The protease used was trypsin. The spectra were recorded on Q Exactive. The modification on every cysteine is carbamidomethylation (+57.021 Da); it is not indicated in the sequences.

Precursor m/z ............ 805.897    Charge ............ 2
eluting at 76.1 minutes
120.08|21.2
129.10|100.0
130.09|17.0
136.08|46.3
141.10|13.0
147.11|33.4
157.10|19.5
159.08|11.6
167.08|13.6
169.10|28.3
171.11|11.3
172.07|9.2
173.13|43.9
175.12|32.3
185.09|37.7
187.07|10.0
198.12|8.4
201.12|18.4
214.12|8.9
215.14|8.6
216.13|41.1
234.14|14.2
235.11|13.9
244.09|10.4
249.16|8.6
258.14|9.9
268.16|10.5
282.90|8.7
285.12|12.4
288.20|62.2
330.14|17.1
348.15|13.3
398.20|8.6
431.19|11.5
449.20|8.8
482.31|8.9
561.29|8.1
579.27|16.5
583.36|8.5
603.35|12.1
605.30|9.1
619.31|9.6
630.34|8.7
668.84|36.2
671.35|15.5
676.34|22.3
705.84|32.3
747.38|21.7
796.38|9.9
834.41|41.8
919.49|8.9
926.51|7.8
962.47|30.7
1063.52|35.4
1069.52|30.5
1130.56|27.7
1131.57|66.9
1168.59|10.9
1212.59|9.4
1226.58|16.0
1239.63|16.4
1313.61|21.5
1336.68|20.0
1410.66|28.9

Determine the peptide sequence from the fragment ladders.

Precursor m/z = 805.897, charge = 2+, neutral mass = 1609.779 Da.

Take water plus a proton (19.018) as the start and read the y series from the C-terminus:
y1 175.12: +156.10 = R
y2 288.20: +113.08 = L/I
y(n) 605.30: +317.10 = a gap consistent with M + W
y(n) 676.34: +71.04 = A
y(n) 747.38: +71.04 = A
y(n) 834.41: +87.03 = S
y(n) 962.47: +128.06 = Q
y(n) 1063.52: +101.05 = T
y(n) 1226.58: +163.06 = Y
y(n) 1313.61: +87.03 = S
y(n) 1410.66: +97.05 = P
Delta mass, final y ion to intact peptide (MH+): 200.13 = a gap consistent with L/I + S, or T + V

Result: {200.13}PSYTQSAA{317.10}LR, incomplete where a mass is shown. Read L as L or I.

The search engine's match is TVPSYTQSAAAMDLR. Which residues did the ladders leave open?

200.13 = TV (calculated 200.116)
317.10 = AMD (calculated 317.105)
Whole peptide: calculated 1609.777 Da, measured 1609.779.

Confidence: 0.99
What each peak is: imm(Y) 136.08; a2 173.13; y1 175.12; b2 201.12; internal AAA 214.12; y2 288.20; internal PSY-H2O 330.14; internal PSY 348.15; internal AMDL 431.19; internal PSYT 449.20; y5 605.30; y6 676.34; y13^2+ 705.84; y7 747.38; y8 834.41; y9 962.47; y10 1063.52; y11 1226.58; y12 1313.61; y13 1410.66